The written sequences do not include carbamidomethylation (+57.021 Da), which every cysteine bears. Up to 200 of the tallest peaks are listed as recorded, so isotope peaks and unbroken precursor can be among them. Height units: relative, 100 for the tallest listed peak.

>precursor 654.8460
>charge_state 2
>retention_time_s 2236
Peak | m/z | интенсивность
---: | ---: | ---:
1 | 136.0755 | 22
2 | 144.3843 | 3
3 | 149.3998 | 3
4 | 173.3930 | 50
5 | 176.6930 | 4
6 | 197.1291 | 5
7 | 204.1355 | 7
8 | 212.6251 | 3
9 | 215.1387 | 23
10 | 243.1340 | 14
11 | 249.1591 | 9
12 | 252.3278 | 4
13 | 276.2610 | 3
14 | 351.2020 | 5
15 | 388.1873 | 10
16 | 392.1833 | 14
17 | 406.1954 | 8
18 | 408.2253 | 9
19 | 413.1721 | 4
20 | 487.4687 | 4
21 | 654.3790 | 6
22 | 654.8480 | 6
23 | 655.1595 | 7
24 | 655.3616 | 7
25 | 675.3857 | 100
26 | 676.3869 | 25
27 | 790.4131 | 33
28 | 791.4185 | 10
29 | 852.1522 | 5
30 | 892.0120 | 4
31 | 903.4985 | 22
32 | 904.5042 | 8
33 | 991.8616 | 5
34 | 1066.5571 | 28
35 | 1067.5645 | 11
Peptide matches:
* ELYLDPGIGFGK (almost certain, 99%)
Molecular formula: C62H93N13O18
Theoretical neutral mass: 1307.6762 Da
Protein match: Dihydropteroate synthase (folP1, A0A0D8FXI3)
Protein positions: 171-182
Neutral mass: 1307.677 Da
What each peak is: 204.1355 is y(2) +GK, 351.2020 is y(3) +F, 408.2253 is y(4) +G, 675.3857 is y(7) +PGI, 790.4131 is y(8) +D, 903.4985 is y(9) +L, 1066.5571 is y(10) +Y, 243.1340 is b(2) +EL, 406.1954 is b(3) +Y, 388.1873 is b(3)-H2O, 215.1387 is a(2), 654.8480 is precursor++, 392.1833 is int(YLD), 136.0755 is imm(Y), 676.3869 is y(7) M+1, 791.4185 is y(8) M+1, 904.5042 is y(9) M+1, 1067.5645 is y(10) M+1

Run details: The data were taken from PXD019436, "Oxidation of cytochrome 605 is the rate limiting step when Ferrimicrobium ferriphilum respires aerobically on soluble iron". Sample from Ferrimicrobium acidiphilum DSM 19497. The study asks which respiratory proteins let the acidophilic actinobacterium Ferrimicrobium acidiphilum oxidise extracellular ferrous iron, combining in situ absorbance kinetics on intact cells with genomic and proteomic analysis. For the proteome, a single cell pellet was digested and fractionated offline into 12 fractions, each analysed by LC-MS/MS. The sample was digested using trypsin. Instrument: Orbitrap Fusion (fragmentation by HCD).